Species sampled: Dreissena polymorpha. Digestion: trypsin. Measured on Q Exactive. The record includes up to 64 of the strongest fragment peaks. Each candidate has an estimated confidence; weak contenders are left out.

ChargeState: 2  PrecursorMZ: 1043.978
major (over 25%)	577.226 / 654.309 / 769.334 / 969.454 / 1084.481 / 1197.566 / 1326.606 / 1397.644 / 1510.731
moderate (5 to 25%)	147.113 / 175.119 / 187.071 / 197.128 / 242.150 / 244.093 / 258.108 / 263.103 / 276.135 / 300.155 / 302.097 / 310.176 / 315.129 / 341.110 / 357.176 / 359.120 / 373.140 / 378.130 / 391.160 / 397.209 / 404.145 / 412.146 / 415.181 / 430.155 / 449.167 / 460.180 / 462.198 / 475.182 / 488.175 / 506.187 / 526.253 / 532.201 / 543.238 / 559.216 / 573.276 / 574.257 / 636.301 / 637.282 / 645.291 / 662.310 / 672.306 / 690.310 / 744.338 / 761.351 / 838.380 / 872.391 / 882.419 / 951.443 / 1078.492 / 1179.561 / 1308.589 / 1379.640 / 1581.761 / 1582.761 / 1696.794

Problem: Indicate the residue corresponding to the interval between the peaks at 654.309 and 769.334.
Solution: Between the peaks lies a gap of 115.025, matching aspartate (D), for which the residue mass is 115.027.

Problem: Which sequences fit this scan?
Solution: GAFDDAIAELDSLDQESYK (confidence 99%)

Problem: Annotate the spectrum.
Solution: y12 (1397.644) | y9 (1084.481) | y10 (1197.566) | y8 (969.454) | y11 (1326.606) | y5 (654.309) | b6 (577.226) | y6 (769.334) | y13 (1510.731) | y3 (397.209) | int. FDD (378.130) | y5-17 (637.282) | int. FD (263.103) | b6-18 (559.216) | y4 (526.253) | int. DQ (244.093) | int. AFDD (449.167) | b4 (391.160) | b5-18 (488.175) | int. DDA (302.097) | y11-18 (1308.589) | b7 (690.310) | y2 (310.176) | y7 (882.419) | y1 (147.113) | y14 13C (1582.761) | b7-18 (672.306) | b5 (506.187) | b3 (276.135) | y12-18 (1379.640) | y14 (1581.761) | int. DAI (300.155) | b8 (761.351) | y15 (1696.794) | int. DDAI (415.181) | int. DA (187.071) | y5-18 (636.301) | int. QE (258.108) | int. LDQ (357.176) | y8-18 (951.443) | y10-18 (1179.561)